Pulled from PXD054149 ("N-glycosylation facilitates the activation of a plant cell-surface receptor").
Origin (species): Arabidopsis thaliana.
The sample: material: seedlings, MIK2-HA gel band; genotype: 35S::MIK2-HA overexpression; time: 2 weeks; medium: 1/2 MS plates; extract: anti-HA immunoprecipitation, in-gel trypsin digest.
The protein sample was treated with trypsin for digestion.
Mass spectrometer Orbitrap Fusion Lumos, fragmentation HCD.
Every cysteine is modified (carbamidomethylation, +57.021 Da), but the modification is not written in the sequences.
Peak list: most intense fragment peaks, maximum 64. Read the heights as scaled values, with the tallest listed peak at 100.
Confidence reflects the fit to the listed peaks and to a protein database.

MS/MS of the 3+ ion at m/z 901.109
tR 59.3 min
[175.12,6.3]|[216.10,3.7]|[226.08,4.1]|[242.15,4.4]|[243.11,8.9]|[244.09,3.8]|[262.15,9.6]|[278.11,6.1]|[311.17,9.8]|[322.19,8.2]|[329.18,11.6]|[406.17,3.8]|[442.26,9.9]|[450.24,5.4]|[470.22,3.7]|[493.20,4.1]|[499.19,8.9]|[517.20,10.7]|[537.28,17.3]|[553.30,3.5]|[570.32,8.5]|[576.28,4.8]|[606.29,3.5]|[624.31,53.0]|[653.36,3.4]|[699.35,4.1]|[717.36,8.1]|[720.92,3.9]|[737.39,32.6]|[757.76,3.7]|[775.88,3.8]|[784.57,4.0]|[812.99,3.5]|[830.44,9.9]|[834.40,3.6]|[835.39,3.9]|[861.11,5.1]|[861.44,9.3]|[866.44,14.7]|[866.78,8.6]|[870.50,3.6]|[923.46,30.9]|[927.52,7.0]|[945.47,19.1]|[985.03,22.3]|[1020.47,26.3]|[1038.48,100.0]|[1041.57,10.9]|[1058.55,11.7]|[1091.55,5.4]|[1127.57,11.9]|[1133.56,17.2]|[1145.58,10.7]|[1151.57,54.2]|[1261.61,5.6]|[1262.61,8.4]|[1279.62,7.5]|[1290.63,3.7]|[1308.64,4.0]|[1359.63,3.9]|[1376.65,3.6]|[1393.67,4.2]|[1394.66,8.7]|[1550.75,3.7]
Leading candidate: LSQLQM(ox)LDLSYNQLDGEISSQFR
Certainty: confident, 99%
Alternatives: none
Monoisotopic mass: 2700.3065 Da; Explained intensity: 79%; Backbone bonds with an ion: 21 of 22; Neutral mass: 2700.305 Da; Order taken from the database: L1-S2
Labelled peaks:
y1 175.12
int. SQ 216.10
int. QL 242.15
int. NQ 243.11
int. YN 278.11
b3-H2O 311.17
y2 322.19
b3 329.18
int. YNQ 406.17
b4 442.26
y3 450.24
int. SYNQ 493.20
y4 537.28
b5-NH3 553.30
b5 570.32
y10++ 576.28
y5 624.31
b6-CH4SO 653.36
b6-H2O 699.35
b6 717.36
y6 737.39
b7 830.44
y21+++ 834.40
y7 866.44
y8 923.46
b8 945.47
y9-H2O 1020.47
y9 1038.48
b9 1058.55
b10-H2O 1127.57
y10-H2O 1133.56
b10 1145.58
y10 1151.57
y11-H2O 1261.61
y11-H2O isotope 1262.61
y11 1279.62
b11-H2O 1290.63
b11 1308.64
y12-NH3 1376.65
y12 1393.67
b13 1550.75